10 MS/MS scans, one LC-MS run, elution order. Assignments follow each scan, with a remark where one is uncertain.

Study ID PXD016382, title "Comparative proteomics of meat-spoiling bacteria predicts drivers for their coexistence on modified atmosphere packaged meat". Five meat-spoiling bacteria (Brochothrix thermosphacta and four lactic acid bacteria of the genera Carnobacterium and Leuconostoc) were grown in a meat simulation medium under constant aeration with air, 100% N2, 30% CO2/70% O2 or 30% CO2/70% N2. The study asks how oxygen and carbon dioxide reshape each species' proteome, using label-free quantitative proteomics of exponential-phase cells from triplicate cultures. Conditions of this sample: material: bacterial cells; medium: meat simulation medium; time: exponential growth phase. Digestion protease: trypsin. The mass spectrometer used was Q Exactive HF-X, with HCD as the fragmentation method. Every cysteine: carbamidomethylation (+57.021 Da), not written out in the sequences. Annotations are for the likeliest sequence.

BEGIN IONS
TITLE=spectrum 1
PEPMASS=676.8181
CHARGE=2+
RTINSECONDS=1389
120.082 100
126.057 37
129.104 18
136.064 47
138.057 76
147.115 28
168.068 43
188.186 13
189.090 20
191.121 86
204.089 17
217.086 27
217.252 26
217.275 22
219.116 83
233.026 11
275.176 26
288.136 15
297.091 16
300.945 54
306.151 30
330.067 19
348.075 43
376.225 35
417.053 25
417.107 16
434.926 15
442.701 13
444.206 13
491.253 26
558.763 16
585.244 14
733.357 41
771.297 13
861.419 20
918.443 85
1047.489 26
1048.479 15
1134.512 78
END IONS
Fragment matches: 120.082 imm(F), 129.104 y1-H2O, 147.115 y1, 189.090 int(SE-CO), 191.121 a2, 217.086 int(SE), 219.116 b2, 275.176 y3, 288.136 b3-H2O, 306.151 b3, 376.225 y4, 491.253 y5, 558.763 y11-H2O++, 733.357 y7, 861.419 y8, 918.443 y9, 1047.489 y10, 1134.512 y11
Leading candidate: FASEGQNQDTGAK
Confidence in the match: almost certain
Mass error: +15.7 ppm
Peptide ends: one end was not made by the enzyme

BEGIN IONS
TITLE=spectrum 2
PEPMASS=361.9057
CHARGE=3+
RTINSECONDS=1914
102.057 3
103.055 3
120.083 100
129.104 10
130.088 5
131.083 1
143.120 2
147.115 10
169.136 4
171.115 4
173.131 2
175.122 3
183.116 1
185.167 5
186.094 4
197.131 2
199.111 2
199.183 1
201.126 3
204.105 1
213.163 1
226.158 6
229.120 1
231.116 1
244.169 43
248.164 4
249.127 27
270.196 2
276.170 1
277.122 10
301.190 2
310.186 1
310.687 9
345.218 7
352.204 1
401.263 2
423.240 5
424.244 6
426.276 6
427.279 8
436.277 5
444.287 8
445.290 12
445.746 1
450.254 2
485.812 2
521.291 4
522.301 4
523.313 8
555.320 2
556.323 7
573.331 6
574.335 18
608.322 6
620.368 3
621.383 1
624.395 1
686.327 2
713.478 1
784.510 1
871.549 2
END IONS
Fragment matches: 129.104 y1-H2O, 130.088 y1-NH3, 147.115 y1, 185.167 a2, 213.163 b2, 248.164 y2, 426.276 y4-H2O, 436.277 y8++, 444.287 y4, 485.812 y9++, 713.478 y6, 784.510 y7, 871.549 y8
Leading candidate: IVSAIRPVTK
Confidence in the match: highly likely
Mass error: +13.0 ppm
Peptide ends: one end was not made by the enzyme

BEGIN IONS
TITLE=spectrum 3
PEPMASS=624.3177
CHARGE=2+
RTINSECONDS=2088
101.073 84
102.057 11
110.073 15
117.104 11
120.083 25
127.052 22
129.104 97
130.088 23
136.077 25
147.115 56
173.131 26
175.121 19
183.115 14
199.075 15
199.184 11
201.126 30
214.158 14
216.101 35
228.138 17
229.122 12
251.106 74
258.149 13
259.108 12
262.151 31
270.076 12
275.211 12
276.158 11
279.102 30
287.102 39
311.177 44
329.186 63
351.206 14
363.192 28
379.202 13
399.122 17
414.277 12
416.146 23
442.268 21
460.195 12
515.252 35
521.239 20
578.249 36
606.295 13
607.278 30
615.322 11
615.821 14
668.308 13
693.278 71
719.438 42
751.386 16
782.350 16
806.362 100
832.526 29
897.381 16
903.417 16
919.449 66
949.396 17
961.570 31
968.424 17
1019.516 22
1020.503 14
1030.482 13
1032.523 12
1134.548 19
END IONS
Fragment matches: 101.073 imm(Q), 129.104 y1-H2O, 130.088 y1-NH3, 147.115 y1, 173.131 a2, 183.115 b2-H2O, 201.126 b2, 311.177 b3-H2O, 329.186 b3, 414.277 a4, 442.268 b4, 515.252 y9-H2O++, 578.249 y5, 693.278 y6, 806.362 y7, 919.449 y8, 1030.482 y9-NH3, 1134.548 y10
Leading candidate: LSQIIDSN[Deamidated]NDK
Confidence in the match: about even
Other contenders: LSQIIDSNN[Deamidated]DK [about even]
The fragments leave the site open.

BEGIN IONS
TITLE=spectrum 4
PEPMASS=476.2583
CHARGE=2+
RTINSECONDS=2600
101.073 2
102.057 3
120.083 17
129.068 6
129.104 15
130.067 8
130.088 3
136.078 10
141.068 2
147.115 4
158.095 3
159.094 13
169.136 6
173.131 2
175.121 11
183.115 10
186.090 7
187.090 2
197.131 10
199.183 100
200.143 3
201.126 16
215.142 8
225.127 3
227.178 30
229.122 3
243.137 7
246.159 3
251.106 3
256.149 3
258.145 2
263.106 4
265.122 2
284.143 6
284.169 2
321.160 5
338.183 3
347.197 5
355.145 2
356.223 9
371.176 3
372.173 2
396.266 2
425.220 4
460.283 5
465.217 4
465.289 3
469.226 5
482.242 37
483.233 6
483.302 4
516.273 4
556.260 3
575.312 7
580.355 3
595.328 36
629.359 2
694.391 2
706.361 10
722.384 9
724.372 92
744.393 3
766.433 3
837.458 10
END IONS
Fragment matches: 102.057 a1, 120.083 imm(F), 129.104 y1-H2O, 130.088 y1-NH3, 147.115 y1, 201.126 a2, 229.122 b2, 347.197 y3, 460.283 y4, 575.312 y5, 722.384 y6
Leading candidate: EVFDLAEK isolated at M+1
Confidence in the match: more likely than not

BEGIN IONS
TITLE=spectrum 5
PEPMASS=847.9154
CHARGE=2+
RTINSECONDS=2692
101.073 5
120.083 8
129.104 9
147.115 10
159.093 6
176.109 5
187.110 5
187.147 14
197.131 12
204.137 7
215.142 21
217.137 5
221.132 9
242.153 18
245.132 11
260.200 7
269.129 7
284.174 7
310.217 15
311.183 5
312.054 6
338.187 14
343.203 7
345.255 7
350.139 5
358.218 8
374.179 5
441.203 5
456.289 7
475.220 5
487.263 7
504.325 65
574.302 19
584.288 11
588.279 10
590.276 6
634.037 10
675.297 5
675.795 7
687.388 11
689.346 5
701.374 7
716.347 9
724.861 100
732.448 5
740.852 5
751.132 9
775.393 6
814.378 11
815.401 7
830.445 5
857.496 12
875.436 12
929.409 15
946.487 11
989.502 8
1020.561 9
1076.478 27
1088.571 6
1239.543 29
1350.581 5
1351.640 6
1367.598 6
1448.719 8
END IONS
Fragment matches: 187.110 b2, 338.187 y2, 590.276 y4, 689.346 y5, 946.487 y8
Leading candidate: VSAEDM[Oxidation]VASVVHDYR isolated at M+1
Confidence in the match: more likely than not

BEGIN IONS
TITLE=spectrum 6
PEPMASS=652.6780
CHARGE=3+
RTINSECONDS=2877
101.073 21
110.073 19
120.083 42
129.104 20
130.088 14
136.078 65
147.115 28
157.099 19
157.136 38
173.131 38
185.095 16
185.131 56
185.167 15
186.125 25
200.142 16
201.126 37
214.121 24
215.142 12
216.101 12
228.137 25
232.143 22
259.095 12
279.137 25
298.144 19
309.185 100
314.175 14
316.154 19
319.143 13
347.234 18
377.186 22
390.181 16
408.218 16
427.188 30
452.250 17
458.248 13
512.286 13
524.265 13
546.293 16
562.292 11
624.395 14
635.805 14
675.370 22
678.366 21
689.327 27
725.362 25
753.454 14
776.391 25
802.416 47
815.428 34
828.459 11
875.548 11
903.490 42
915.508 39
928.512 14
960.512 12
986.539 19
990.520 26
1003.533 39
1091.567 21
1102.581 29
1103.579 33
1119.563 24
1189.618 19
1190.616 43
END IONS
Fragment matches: 101.073 imm(Q), 110.073 imm(H), 129.104 y1-H2O, 130.088 y1-NH3, 136.078 imm(Y), 147.115 y1, 157.099 a2, 185.095 b2, 512.286 y4, 562.292 b5, 725.362 b6, 776.391 y6, 928.512 y8-H2O, 1003.533 y9
Leading candidate: SPYTLYVQGGLTYEHVK isolated at M+1
Confidence in the match: highly likely

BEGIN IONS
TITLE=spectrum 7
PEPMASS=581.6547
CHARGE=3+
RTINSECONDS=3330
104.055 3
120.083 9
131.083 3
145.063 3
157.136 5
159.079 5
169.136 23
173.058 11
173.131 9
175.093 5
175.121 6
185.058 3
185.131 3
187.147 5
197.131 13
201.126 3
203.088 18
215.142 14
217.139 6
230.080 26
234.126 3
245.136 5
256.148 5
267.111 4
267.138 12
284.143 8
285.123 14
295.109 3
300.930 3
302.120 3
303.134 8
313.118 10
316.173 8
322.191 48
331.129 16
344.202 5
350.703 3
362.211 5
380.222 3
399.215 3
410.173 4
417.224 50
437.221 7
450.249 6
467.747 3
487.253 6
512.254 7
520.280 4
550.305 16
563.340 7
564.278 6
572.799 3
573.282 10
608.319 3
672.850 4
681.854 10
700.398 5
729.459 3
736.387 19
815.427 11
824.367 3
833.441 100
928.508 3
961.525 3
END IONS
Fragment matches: 120.083 imm(F), 157.136 a2, 175.121 y1, 185.131 b2, 322.191 y2, 344.202 int(PVF), 350.703 y6++, 437.221 int(N[Deamidated]HLA), 450.249 y4, 520.280 y14+++, 563.340 y5, 572.799 y10++, 608.319 y11++, 672.850 y12-H2O++, 681.854 y12++, 700.398 y6
Leading candidate: LAPVFADTLN[Deamidated]HLAGFR
Confidence in the match: almost certain
Mass error: +15.5 ppm

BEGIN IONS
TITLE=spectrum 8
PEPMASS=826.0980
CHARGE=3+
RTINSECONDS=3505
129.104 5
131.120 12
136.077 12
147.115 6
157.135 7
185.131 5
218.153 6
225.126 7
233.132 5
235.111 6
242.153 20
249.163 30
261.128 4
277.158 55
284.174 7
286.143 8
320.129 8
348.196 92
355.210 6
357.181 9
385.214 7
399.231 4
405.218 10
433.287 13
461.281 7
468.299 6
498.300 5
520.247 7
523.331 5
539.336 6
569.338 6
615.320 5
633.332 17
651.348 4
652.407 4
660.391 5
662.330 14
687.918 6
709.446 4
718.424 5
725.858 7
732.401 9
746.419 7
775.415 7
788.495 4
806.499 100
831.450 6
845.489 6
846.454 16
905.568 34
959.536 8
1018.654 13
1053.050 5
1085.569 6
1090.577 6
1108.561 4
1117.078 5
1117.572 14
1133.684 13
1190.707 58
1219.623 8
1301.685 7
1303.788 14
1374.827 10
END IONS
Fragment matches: 129.104 y1-H2O, 147.115 y1, 218.153 y2, 225.126 b2-NH3, 242.153 b2, 651.348 y12++, 959.536 y8, 1108.561 y20-NH3++, 1117.078 y20++, 1117.572 y20++ M+1, 1301.685 y12
Leading candidate: IQENDTLM[Oxidation]LVGAVDDLDRLEAK isolated at M+2
Confidence in the match: less likely
Other contenders: IQEN[Deamidated]DTLM[Oxidation]LVGAVDDLDRLEAK isolated at M+1 [less likely]
The extra dalton could be deamidation or an isotope peak.

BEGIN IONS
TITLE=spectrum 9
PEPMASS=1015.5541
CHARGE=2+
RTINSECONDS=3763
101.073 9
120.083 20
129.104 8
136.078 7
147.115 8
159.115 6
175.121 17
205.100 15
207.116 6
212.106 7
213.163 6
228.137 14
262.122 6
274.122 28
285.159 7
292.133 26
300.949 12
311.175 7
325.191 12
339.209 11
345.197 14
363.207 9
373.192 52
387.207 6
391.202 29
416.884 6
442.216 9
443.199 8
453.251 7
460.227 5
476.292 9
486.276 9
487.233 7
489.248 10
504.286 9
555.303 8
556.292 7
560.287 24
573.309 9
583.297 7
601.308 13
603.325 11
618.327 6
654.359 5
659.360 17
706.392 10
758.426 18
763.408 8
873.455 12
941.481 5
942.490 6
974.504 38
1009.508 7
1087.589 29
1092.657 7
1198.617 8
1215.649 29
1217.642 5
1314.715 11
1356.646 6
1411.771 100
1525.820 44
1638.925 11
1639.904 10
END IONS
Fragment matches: 101.073 imm(Q), 120.083 imm(F), 175.121 y1, 205.100 b2, 212.106 int(NP), 213.163 int(VI), 228.137 int(IN), 274.122 b3-H2O, 285.159 int(VAN), 292.133 b3, 311.175 int(NPV), 325.191 int(INP), 363.207 a4, 373.192 b4-H2O, 391.202 b4, 476.292 a5, 486.276 b5-H2O, 489.248 y4, 504.286 b5, 560.287 y5, 601.308 b6-NH3, 618.327 b6, 659.360 y6, 706.392 y13++, 758.426 y7, 763.408 y14++, 873.455 y8, 974.504 y9, 1087.589 y10, 1198.617 y11-NH3, 1215.649 y11, 1314.715 y12, 1411.771 y13, 1525.820 y14
Leading candidate: GFSVINPVQITDVVANAER isolated at M+1
Confidence in the match: almost certain

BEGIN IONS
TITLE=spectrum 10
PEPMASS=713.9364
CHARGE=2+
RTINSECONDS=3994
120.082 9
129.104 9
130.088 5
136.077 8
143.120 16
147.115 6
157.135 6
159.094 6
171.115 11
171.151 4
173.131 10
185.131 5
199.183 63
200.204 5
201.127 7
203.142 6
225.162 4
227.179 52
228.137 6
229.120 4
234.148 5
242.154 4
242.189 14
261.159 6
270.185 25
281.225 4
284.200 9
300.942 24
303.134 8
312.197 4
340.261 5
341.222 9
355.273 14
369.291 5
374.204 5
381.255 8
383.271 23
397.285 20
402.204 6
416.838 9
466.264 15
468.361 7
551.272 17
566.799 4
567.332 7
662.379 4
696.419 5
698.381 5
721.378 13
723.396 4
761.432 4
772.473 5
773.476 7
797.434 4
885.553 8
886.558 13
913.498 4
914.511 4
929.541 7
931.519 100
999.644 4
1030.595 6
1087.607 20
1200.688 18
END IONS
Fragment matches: 129.104 y1-H2O, 130.088 y1-NH3, 143.120 int(IG-CO), 147.115 y1, 159.094 imm(W), 171.115 int(IG), 199.183 a2, 227.179 b2, 234.148 y2, 270.185 int(IGV), 284.200 int(IIG), 340.261 b3, 369.291 a4, 381.255 int(PLGI), 383.271 int(IIGV), 397.285 b4, 466.264 y8++, 551.272 y4, 567.332 int(PLGIW), 698.381 int(PLGIWM), 721.378 y6, 913.498 y8-H2O, 931.519 y8, 1030.595 y9, 1087.607 y10, 1200.688 y11
Leading candidate: LIIGVPLGIWMSK
Confidence in the match: almost certain
Mass error: +11.5 ppm
Peptide ends: one end was not made by the enzyme